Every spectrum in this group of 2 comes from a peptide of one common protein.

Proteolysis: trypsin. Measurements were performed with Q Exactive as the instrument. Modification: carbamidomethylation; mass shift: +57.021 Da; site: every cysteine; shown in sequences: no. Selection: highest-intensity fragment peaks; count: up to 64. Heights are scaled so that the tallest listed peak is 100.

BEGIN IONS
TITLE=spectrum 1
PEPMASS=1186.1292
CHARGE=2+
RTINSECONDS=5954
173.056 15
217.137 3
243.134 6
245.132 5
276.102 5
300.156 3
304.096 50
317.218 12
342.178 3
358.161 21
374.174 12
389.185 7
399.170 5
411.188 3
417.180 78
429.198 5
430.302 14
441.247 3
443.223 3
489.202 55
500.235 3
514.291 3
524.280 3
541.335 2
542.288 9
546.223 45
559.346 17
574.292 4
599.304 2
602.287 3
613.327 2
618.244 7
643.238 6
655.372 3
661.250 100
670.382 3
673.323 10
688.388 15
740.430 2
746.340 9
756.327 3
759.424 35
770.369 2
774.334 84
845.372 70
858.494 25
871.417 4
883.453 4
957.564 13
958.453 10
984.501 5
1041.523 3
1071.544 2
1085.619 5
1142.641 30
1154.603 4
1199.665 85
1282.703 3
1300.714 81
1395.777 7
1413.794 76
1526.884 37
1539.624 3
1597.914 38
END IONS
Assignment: (carb)-EMLEDIAILTGGQVVAEELGIK [probable, 90%]
Fragment matches:
173.056  b1
217.137  int ML-CO
243.134  int LE
245.132  int ML
276.102  a2
300.156  int DIA
304.096  b2
317.218  y3
342.178  int GGQV
358.161  int LED
374.174  int MLE
389.185  a3
399.170  b3-H2O
417.180  b3
429.198  int EDIA
430.302  y4
489.202  int MLED
541.335  y5-H2O
546.223  b4
559.346  y5
643.238  b5-H2O
661.250  b5
670.382  y6-H2O
688.388  y6
746.340  a6
756.327  b6-H2O
759.424  y7
774.334  b6
845.372  b7
858.494  y8
957.564  y9
958.453  b8
1071.544  b9
1085.619  y10
1142.641  y11
1199.665  y12
1282.703  y13-H2O
1300.714  y13
1395.777  y14-H2O
1413.794  y14
1526.884  y15
1597.914  y16

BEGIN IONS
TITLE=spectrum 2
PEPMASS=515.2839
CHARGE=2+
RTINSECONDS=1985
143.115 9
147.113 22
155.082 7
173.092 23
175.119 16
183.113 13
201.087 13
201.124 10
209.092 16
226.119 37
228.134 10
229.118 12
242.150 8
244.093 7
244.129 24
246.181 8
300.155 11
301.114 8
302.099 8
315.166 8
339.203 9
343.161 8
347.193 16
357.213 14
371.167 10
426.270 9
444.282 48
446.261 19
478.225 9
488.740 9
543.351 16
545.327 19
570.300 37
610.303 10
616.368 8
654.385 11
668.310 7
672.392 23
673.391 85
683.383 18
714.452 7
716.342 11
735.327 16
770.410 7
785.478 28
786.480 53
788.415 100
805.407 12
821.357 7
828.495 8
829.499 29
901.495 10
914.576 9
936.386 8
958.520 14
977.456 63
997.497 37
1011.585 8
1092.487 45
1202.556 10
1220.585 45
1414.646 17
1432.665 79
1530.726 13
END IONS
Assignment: AGLDGAVVAEK [secure, 99%]
Fragment matches:
147.113  y1
228.134  int GAV
242.150  b3
244.093  int DGA
300.155  int VAE
343.161  int GLDG
347.193  y3
446.261  y4
545.327  y5
616.368  y6
673.391  y7
770.410  y8-H2O
788.415  y8
901.495  y9
958.520  y10

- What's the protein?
  Chaperonin GroEL (groL, A0A0B7GQ81, Treponema phagedenis).

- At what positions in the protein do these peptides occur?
  EMLEDIAILTGGQVVAEELGIK (286-307), AGLDGAVVAEK (459-469).

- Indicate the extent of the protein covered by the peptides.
  They cover 33 of 544 residues (6%).